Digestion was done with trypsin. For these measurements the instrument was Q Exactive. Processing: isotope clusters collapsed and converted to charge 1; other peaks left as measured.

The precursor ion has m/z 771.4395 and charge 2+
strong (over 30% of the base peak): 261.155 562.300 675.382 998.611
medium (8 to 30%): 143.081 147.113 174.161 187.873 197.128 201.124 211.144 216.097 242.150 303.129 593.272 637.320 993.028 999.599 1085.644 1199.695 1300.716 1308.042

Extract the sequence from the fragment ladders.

For the precursor at m/z 771.4395 in charge state 2+, the neutral mass is 1540.864 Da.

For the y series, read from the C-terminus and start from water plus a proton (19.018):
y1 147.113: +128.095 = K
y2 261.155: +114.042 = N
y? 562.300: +301.145 = a gap (residues unknown)
y? 675.382: +113.082 = L/I
y? 998.611: +323.229 = a gap (residues unknown)
y? 1085.644: +87.033 = S
y? 1199.695: +114.051 = N
Subtract the last y ion from the whole peptide (MH+): 342.18 = a gap, perhaps R + W

b ladder from the N-terminus, baseline proton = 1.007:
b2 143.081: +142.074 = maybe A + A
b3 242.150: +99.069 = V

b 242.150 plus y 1199.695 differs from the neutral mass plus two protons by 101.03 = T

Combined: [gap 142.074]VTNS[gap 323.229]L[gap 301.145]NK. These steps give only the mass of each gap. L is written for L/I.

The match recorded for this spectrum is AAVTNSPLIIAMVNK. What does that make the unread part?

Gap 142.074 -> AA (142.074)
Gap 323.229 -> PLI (323.221)
Gap 301.145 -> AMV (301.146)
Total: 1540.865 Da calculated, 1540.864 Da from the precursor.

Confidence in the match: 99%
What each peak is: 143.081 b2 | 147.113 y1 | 201.124 int. VT | 211.144 int. PL | 216.097 int. TN | 242.150 b3 | 261.155 y2 | 303.129 int. TNS | 562.300 y5 | 675.382 y6 | 998.611 y9 | 1085.644 y10 | 1199.695 y11 | 1300.716 y12